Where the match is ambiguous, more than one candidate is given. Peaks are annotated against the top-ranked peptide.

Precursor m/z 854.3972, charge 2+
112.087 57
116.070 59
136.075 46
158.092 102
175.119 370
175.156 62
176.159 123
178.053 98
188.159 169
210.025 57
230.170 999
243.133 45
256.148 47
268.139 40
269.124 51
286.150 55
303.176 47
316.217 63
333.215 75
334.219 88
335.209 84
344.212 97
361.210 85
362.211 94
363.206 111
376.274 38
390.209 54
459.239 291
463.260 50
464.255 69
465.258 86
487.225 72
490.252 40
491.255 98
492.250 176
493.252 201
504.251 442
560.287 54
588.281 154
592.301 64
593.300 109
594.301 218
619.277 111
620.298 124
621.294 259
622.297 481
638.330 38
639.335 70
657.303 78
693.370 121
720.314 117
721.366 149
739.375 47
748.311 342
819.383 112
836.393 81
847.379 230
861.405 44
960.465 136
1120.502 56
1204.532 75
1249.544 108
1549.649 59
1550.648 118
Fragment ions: 112.09 immonium R-NH3; 158.09 y_1-NH3; 175.12 y_1; 230.17 whole tag; 286.15 y_2-NH3; 303.18 y_2; 316.22 a_1; 344.21 b_1; 390.21 y_3; 459.24 b_2; 487.23 y_4-NH3; 504.25 y_4; 560.29 a_3; 588.28 b_3; 619.28 y_5; 720.31 a_4; 748.31 b_4; 819.38 a_5; 847.38 b_5; 861.41 y_7; 960.47 b_6; 1120.50 y_9; 1204.53 b_8; 1249.54 y_10
Possible sequences:
1. (tmt)-NDEC(cam)VLEDNSQR (99%)
Modified residues: a TMT 6/10/11-plex tag on the N-terminus and carbamidomethylation on C4
Formula: C64[13C]4H111N20[15N]O28S
Calculated mass: 1706.7733 Da
Mass error: +3.9 ppm
Matched intensity: 50%
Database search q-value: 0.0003
From protein: Microtubule-actin cross-linking factor 1, isoforms 1/2/3/4/5 (MACF1, Q9UPN3)
Protein positions: 889-900
Protein's organism: Homo sapiens
Order taken from the database: none

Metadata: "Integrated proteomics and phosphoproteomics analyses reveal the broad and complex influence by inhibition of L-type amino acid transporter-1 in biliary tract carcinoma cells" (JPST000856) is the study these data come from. This sample is of Homo sapiens origin. Sample conditions: strain: KKU-213; material: biliary tract cancer cells; extract: whole proteome. Digestion of the proteins employed trypsin. Mass spectrometer used: Q Exactive.